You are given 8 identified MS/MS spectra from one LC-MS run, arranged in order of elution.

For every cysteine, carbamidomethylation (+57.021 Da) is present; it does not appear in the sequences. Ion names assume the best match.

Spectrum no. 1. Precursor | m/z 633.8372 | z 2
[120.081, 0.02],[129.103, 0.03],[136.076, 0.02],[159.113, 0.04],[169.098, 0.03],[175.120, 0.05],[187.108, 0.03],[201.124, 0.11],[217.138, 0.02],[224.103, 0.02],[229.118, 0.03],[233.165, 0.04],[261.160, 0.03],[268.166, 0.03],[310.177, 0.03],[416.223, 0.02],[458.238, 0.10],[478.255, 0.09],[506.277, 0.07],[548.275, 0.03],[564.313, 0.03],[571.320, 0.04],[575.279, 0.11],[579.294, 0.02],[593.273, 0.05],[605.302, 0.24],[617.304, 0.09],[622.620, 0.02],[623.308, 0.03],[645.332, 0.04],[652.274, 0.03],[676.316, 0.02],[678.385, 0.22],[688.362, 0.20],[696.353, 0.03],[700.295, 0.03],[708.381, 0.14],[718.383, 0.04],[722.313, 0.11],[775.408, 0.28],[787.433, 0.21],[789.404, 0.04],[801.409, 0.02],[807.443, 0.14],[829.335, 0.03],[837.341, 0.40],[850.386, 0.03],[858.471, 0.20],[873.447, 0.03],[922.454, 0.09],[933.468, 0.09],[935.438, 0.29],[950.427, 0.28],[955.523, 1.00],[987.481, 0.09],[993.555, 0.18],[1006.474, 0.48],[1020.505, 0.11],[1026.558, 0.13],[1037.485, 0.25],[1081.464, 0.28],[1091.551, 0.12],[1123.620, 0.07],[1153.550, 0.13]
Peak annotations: 175.12 = y1, 458.24 = y4, 571.32 = y5, 708.38 = y6, 807.44 = y7, 993.56 = y9, 696.35 = b6
Top hit: LCSVVHLPADR
Estimated confidence: 0.90
Other possibilities: none found
Modifications: only the fixed ones | Calculated mass: 1265.6550 Da | Share of listed intensity explained: 9% | Bonds covered: 6 of 10
Further peaks fit a co-eluting peptide: LFACGIGSTANR, 2+, precursor 633.82. Ions: 261.16 = b2, 605.30 = y6, 718.38 = y7, 775.41 = y8, 935.44 = y9, 1006.47 = y10, 1153.55 = y11

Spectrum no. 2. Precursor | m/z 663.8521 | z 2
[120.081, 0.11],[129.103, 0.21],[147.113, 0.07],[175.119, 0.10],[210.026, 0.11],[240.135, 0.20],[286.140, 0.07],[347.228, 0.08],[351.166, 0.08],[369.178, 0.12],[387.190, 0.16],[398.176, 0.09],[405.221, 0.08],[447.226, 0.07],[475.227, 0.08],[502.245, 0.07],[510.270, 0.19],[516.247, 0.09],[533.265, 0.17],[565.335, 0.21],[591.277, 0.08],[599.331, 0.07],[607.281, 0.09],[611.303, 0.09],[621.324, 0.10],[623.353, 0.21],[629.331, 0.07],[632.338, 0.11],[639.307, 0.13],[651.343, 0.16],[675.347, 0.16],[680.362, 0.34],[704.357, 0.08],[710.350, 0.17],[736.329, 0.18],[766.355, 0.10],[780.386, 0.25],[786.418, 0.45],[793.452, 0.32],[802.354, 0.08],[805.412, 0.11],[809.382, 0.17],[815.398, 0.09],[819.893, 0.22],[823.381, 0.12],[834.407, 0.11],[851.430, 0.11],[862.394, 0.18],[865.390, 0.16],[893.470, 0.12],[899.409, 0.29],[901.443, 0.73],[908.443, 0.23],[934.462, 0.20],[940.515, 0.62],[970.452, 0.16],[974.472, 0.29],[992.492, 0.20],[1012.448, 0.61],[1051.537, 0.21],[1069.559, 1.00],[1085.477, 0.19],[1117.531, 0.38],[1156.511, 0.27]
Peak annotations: 147.11 = y1, 347.23 = y3, 565.34 = y5, 680.36 = y6, 793.45 = y7, 940.52 = y8, 1069.56 = y9, 599.33 = y10++, 387.19 = b3, 129.10 = y1-H2O, 240.14 = b2-H2O, 369.18 = b3-H2O, 516.25 = b4-H2O, 629.33 = b5-H2O, 815.40 = b7-H2O, 447.23 = int(FLDA), 120.08 = Imm-F
Top hit: EKEFLDAFTVK
Estimated confidence: 0.99
Other possibilities: none found
Modifications: none | Calculated mass: 1325.6867 Da | Share of listed intensity explained: 31% | Bonds covered: 8 of 10 | Taxon: Toxoplasma gondii

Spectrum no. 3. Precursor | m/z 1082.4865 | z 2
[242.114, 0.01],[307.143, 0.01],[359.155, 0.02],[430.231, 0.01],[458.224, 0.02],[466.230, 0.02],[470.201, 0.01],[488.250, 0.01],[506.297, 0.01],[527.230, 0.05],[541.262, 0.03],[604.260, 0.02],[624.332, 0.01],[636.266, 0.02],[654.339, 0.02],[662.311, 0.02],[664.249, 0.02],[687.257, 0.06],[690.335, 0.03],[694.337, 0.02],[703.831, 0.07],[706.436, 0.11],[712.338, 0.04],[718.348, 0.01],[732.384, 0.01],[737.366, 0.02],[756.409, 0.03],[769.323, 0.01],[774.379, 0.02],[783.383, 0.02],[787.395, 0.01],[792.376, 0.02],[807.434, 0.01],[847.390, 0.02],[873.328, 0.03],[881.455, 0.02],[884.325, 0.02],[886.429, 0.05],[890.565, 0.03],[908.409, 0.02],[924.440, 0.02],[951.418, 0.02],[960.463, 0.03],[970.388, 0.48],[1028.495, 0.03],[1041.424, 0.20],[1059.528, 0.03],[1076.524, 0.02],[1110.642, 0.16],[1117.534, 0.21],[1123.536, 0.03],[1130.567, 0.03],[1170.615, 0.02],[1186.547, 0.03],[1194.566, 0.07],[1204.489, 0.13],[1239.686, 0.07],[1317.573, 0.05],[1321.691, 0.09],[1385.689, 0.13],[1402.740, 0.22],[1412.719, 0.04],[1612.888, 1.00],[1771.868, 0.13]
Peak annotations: 307.14 = y2, 470.20 = y3, 527.23 = y4, 687.26 = y5, 873.33 = y6, 970.39 = y7, 1041.42 = y8, 1204.49 = y9, 1317.57 = y10, 359.16 = b3, 458.22 = b4, 718.35 = b6, 847.39 = b7, 960.46 = b8, 1123.54 = b9, 1194.57 = b10, 541.26 = b5-CH4SO, 783.38 = b7-CH4SO, 1059.53 = b9-CH4SO, 1130.57 = b10-CH4SO, 430.23 = a4, 664.25 = int(PWCGY)
Top hit: DKDVM(+15.99)LEIYAPWCGYCK
Estimated confidence: 0.99
Other possibilities: none found
Modifications: oxidation on M5 | Calculated mass: 2162.9475 Da | Share of listed intensity explained: 32% | Bonds covered: 12 of 16 | Taxon: Toxoplasma gondii

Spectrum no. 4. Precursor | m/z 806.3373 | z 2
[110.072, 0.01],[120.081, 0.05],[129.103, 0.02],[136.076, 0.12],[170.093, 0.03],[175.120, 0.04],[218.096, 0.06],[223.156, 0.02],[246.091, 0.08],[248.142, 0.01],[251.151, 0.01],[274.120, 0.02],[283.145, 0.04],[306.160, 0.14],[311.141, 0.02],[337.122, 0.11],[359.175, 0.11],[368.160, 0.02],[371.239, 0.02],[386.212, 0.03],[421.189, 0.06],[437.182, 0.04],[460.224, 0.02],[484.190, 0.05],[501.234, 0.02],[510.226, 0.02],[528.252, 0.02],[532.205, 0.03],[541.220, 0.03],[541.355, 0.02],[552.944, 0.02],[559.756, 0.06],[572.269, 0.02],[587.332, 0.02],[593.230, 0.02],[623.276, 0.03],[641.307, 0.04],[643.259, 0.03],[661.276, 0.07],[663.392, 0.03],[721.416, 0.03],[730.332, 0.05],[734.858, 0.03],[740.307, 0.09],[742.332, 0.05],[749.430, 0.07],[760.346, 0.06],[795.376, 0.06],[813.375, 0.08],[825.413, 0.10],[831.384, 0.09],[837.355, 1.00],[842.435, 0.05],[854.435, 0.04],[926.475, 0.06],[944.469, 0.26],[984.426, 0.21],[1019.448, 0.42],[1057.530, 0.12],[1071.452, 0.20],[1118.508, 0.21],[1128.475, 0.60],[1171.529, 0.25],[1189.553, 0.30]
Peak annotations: 175.12 = y1, 306.16 = y2, 421.19 = y3, 593.23 = y5, 740.31 = y6, 837.36 = y7, 984.43 = y8, 1071.45 = y9, 1128.48 = y10, 337.12 = b2, 484.19 = b3, 541.22 = b4, 1019.45 = b8, 283.15 = int(YF-CO), 311.14 = int(YF), 368.16 = int(YFG), 532.21 = int(PFGDD), 120.08 = Imm-F, 136.08 = Imm-Y
Top hit: (+42.01)-MYFGSFPFGDDMR
Estimated confidence: 0.99
Other possibilities: none found
Modifications: acetylation on the N-terminus | Calculated mass: 1610.6534 Da | Share of listed intensity explained: 53% | Bonds covered: 10 of 12 | Taxon: Toxoplasma gondii

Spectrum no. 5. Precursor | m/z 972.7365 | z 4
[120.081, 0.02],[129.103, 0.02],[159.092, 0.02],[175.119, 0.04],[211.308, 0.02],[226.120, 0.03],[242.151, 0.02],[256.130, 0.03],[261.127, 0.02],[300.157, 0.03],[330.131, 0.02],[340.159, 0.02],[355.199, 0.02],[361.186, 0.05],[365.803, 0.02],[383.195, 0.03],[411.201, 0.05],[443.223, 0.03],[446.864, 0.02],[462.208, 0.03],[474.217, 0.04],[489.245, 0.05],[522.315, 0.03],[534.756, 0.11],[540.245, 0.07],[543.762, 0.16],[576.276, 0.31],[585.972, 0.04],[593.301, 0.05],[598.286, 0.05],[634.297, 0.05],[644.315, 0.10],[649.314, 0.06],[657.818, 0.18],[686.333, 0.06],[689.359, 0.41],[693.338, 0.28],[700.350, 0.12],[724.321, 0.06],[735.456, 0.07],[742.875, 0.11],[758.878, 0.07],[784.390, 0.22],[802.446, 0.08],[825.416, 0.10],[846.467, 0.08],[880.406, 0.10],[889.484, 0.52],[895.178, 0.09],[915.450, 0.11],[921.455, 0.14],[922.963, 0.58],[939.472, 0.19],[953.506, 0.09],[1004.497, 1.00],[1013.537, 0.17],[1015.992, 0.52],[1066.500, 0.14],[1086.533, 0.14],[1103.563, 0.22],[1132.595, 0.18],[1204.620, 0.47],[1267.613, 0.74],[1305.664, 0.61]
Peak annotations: 175.12 = y1, 361.19 = y3, 489.25 = y4, 576.28 = y5, 689.36 = y6, 802.45 = y7, 889.48 = y8, 1004.50 = y9, 1103.56 = y10, 1204.62 = y11, 1305.66 = y12, 922.96 = y17++, 1015.99 = y18++, 330.13 = b3, 700.35 = b6, 939.47 = b9, 1086.53 = b10, 543.76 = b10++, 593.30 = b11++, 657.82 = b12++, 693.34 = b13++, 742.88 = b14++, 921.46 = b9-H2O, 534.76 = b10-H2O++, 649.31 = b12-NH3++, 784.39 = b15-H2O++, 226.12 = int(PQ), 300.16 = int(VEA), 355.20 = int(KEP), 411.20 = int(PQNA), 540.25 = int(PQNAE), 159.09 = Imm-W
Top hit: EEALKEPAAM(+15.99)VEAVTATVWPQNAETTVDSLLSQGER at M+1
Estimated confidence: 0.90
Other possibilities: none found
Modifications: oxidation on M10 | Calculated mass: 3885.8942 Da | Share of listed intensity explained: 72% | Bonds covered: 21 of 35

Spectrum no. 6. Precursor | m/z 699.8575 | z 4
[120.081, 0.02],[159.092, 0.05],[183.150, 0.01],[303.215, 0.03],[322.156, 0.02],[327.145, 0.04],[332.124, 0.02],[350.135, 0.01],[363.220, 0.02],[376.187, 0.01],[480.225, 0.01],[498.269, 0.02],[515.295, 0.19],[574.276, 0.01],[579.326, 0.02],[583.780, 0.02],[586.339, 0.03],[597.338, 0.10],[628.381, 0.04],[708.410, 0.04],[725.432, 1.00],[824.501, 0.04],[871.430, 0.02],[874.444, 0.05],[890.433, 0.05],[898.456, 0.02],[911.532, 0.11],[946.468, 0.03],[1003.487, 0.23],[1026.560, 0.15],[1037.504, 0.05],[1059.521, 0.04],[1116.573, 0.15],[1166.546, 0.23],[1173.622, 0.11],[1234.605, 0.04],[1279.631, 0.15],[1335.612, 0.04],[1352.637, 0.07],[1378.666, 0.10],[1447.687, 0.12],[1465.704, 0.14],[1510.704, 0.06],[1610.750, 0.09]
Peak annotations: 303.22 = y2, 515.30 = y4, 628.38 = y5, 725.43 = y6, 363.22 = y6++, 824.50 = y7, 911.53 = y8, 1026.56 = y9, 1173.62 = y10, 1510.70 = b13, 498.27 = y4-NH3, 708.41 = y6-NH3, 327.15 = b3-H2O, 332.12 = int(FDS-H2O), 350.14 = int(FDS), 376.19 = int(LFD), 579.33 = int(PLPDR), 120.08 = Imm-F, 159.09 = Imm-W
Top hit: ASWYGTDRPSLFELFDSVPLPDRK
Estimated confidence: 0.90
Other possibilities: none found
Modifications: none | Calculated mass: 2795.3919 Da | Share of listed intensity explained: 52% | Bonds covered: 9 of 23 | Taxon: Toxoplasma gondii

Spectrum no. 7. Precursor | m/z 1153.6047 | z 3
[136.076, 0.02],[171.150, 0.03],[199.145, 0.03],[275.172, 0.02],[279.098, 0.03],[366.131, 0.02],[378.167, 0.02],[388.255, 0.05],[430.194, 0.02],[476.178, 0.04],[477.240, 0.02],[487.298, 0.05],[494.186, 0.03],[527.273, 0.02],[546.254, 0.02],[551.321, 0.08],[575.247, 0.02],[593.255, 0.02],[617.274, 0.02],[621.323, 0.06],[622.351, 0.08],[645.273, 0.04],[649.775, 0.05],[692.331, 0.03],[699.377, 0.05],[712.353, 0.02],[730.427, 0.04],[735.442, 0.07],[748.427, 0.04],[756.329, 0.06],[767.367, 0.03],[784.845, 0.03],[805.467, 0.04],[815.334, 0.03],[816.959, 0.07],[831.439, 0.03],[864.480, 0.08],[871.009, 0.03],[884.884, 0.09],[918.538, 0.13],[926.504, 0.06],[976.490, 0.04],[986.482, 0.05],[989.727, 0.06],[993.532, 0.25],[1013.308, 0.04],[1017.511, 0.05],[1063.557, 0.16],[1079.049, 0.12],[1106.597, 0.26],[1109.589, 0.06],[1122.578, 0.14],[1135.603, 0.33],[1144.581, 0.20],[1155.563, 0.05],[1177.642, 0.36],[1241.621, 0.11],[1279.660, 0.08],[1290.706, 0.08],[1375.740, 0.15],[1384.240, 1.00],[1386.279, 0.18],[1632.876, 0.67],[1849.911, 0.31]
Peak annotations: 275.17 = y3, 388.26 = y4, 551.32 = y5, 622.35 = y6, 735.44 = y7, 864.48 = y8, 993.53 = y9, 1106.60 = y10, 1177.64 = y11, 1290.71 = y12, 1632.88 = y16, 816.96 = y16++, 1849.91 = y18, 1079.05 = y21++, 1122.58 = y22++, 1384.24 = y27++, 199.15 = b2, 477.24 = b4, 692.33 = b6, 976.49 = y9-NH3, 1375.74 = y27-NH3++, 546.25 = b5-H2O, 986.48 = b9-NH3, 171.15 = a2, 279.10 = int(YD), 366.13 = int(YDS), 378.17 = int(VYD), 494.19 = int(YDSQ), 136.08 = Imm-Y
Top hit: VVYDSQPITVISHGIGCPGTSIAIEELAYLGAK
Estimated confidence: 0.99
Other possibilities: none found
Modifications: only the fixed ones | Calculated mass: 3457.7803 Da | Share of listed intensity explained: 64% | Bonds covered: 17 of 32 | Taxon: Toxoplasma gondii

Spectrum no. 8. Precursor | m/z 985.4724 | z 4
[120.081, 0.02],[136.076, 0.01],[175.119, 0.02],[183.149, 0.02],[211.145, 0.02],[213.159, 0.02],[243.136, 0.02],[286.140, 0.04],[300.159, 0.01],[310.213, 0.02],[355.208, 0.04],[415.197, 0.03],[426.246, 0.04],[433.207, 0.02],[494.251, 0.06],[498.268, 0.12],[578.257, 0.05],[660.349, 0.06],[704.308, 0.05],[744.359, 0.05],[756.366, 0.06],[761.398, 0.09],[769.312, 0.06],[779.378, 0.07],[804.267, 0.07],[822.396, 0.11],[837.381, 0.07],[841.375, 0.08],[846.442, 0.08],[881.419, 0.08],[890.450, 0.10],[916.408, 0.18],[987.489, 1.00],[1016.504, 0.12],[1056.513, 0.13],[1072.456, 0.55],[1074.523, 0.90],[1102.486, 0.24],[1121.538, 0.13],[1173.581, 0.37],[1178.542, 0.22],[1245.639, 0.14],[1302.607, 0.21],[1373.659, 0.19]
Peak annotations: 355.21 = y3, 426.25 = y4, 660.35 = y6, 761.40 = y7, 890.45 = y8, 987.49 = y9, 494.25 = y9++, 1074.52 = y10, 1173.58 = y11, 1373.66 = y13, 286.14 = b3, 433.21 = b4, 1072.46 = b19++, 744.36 = y7-NH3, 1056.51 = y10-H2O, 415.20 = b4-H2O, 578.26 = b5-H2O, 183.15 = int(PI-CO), 211.15 = int(PI), 213.16 = int(IV), 243.14 = int(EL), 310.21 = int(PIV), 120.08 = Imm-F, 136.08 = Imm-Y
Top hit: EGVFYGQCSELCGALHGFMPIVIEAVSPETYAAHAK
Estimated confidence: 0.90
Other possibilities: none found
Modifications: only the fixed ones | Calculated mass: 3937.8478 Da | Share of listed intensity explained: 65% | Bonds covered: 12 of 35 | Taxon: Toxoplasma gondii

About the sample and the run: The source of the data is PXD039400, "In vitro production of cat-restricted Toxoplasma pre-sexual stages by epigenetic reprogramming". The study covers Homo sapiens and Toxoplasma gondii RH. The sample: strain: RH AP2XII-1 mAID / AP2XI-2 mAID; material: infected human foreskin fibroblast cells; genotype: AP2XII-1 and AP2XI-2 conditional double knockdown (auxin-inducible degron); treatment: indole-3-acetic acid (AP2 depletion); time: 48 h; medium: DMEM with 10% fetal bovine serum. The proteins underwent trypsin digestion. Recorded on Q Exactive HF.